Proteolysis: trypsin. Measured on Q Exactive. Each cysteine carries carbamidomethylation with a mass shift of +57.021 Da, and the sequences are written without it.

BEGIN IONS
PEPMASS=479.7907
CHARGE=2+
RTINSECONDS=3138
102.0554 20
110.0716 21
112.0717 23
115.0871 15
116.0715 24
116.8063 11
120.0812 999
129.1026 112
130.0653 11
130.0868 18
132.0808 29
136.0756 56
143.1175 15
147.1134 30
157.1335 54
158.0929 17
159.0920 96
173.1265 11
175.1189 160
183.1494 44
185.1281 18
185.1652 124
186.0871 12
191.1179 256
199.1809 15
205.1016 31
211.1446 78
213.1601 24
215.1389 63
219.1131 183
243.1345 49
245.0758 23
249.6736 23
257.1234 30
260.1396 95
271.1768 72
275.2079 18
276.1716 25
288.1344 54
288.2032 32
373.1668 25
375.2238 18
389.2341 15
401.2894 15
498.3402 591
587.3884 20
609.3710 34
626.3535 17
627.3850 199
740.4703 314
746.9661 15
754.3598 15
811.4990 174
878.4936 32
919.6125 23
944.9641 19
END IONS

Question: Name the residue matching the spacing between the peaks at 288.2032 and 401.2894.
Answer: The spacing of 113.0862 matches leucine or isoleucine (L/I), whose residue mass is 113.0841.

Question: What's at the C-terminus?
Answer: Arginine (R).

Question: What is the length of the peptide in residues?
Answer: 8 residues in total.

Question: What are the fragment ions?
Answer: 102.06 is E immonium; 120.08 is F immonium; 157.13 is internal-AI-CO; 158.09 is y1-NH3; 175.12 is y1; 183.15 is internal-PL-CO; 185.13 is internal-AI; 191.12 is a2; 211.14 is internal-PL; 215.14 is internal-IE-CO; 219.11 is b2; 243.13 is internal-IE; 249.67 is y4^2; 271.18 is y2-NH3; 288.20 is y2; 401.29 is y3; 498.34 is y4; 609.37 is y5-H2O; 627.39 is y5; 740.47 is y6; 811.50 is y7

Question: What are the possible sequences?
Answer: FAIEPLLR
Confidence: 0.99

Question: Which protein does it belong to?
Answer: NAD-dependent epimerase/dehydratase domain-containing protein (TPE_1111, S5ZM07, Treponema pedis), residues 329 to 336.

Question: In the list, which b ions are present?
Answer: b2.

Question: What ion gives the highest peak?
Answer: mz=120.0812; ion=F immonium; description=the immonium ion of phenylalanine